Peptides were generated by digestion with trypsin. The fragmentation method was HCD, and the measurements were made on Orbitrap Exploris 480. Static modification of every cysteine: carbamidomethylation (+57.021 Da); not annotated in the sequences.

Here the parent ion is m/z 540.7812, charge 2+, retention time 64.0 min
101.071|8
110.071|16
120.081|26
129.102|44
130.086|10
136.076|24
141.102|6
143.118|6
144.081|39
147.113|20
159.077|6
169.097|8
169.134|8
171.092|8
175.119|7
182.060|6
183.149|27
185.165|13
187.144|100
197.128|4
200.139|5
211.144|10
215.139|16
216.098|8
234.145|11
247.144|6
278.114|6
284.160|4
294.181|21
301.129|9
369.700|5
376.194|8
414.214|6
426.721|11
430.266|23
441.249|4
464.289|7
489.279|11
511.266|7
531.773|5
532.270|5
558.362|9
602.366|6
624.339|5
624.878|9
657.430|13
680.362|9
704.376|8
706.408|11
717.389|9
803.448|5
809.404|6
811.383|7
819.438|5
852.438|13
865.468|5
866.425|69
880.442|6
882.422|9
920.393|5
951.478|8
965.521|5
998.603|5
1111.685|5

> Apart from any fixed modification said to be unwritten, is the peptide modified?
No modifications to list.

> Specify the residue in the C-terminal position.
K = lysine.

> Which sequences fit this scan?
TLGETDGLFK [almost certain]

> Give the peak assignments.
187.144 = a(2), 866.425 = y(8), 129.102 = y(1)-18, 120.081 = Imm-F, 294.181 = y(2), 147.113 = y(1), 215.139 = b(2), 130.086 = y(1)-17, 680.362 = y(6), 464.289 = y(4), 809.404 = y(7), 532.270 = parent-17^2+, 531.773 = parent-18^2+, 197.128 = b(2)-18

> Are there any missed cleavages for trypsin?
None.

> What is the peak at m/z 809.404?
Peak m/z 809.404 -> y(7): the last 7 residues (ETDGLFK), charge 1+.

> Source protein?
Mercuric reductase (merA_2, A0A6N2UAH5, Bacteroides intestinalis), residues 382 to 391; the same sequence is also encoded elsewhere (other genes: 6).

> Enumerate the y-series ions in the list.
y1, y2, y4, y6, y7 and y8.